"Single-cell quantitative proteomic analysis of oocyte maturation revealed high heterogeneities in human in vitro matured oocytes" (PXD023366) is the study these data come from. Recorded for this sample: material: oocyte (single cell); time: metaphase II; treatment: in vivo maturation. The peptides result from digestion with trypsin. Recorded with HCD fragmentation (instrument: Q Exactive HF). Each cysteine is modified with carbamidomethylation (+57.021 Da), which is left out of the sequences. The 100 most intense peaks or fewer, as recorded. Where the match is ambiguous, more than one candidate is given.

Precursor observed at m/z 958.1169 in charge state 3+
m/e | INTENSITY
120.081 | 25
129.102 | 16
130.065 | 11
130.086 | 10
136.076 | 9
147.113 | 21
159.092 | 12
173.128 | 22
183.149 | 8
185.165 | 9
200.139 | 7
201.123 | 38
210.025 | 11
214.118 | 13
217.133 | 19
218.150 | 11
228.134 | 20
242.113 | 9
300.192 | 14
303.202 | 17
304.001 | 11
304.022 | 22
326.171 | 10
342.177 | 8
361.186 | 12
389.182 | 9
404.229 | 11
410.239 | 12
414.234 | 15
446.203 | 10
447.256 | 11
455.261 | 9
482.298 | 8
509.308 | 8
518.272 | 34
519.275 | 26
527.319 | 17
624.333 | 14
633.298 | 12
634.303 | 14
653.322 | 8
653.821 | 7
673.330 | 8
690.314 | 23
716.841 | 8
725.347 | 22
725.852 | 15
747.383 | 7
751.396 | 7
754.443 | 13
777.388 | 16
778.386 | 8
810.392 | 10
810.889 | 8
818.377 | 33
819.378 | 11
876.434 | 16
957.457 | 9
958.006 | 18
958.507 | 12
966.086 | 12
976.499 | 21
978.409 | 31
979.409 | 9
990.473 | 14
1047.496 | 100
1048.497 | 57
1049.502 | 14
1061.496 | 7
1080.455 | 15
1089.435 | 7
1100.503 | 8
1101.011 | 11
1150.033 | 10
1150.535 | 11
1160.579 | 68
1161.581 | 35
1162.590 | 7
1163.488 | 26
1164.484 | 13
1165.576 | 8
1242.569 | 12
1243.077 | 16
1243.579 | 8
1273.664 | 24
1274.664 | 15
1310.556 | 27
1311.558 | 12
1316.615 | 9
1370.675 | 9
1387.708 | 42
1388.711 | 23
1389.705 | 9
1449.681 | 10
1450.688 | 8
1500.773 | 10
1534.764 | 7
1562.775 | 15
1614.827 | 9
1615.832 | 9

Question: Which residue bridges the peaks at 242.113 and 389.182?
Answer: The peaks are 147.069 apart, matching phenylalanine (F) with residue mass 147.068.

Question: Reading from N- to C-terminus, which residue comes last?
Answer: K (lysine).

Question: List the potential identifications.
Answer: SGPFGQVFRPDNFIFGQCGAGN(+0.98)NWAK
Estimated probability: 0.95

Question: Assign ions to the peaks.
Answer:
120.081: imm(F)
129.102: y1-H2O
130.086: y1-NH3
147.113: y1
159.092: imm(W)
200.139: y2-H2O
201.123: y2-NH3
214.118: a3
218.150: y2
228.134: internal QV
242.113: b3
361.186: a4
389.182: b4
404.229: y3
446.203: b5
518.272: y4
633.298: y5
673.330: b7
690.314: y6
716.841: b13-NH3++
725.347: b13++
725.852: b13++ isotope
818.377: y8
819.378: y8 isotope
976.499: b9
978.409: y9
979.409: y9 isotope
1089.435: y10-NH3
1100.503: y19++
1101.011: y19++ isotope
1150.033: y20++
1150.535: y20++ isotope
1163.488: y11
1164.484: y11 isotope
1242.569: y22++
1243.077: y22++ isotope
1243.579: y22++ 2nd isotope
1310.556: y12
1311.558: y12 isotope
1449.681: b13
1450.688: b13 isotope
1562.775: b14

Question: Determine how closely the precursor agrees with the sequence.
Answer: By calculation the m/z is 958.1135, which means an error of +3.5 ppm.

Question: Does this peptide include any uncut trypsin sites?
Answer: None were missed.

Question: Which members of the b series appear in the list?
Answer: b3, b4, b5, b7, b9, b13 and b14.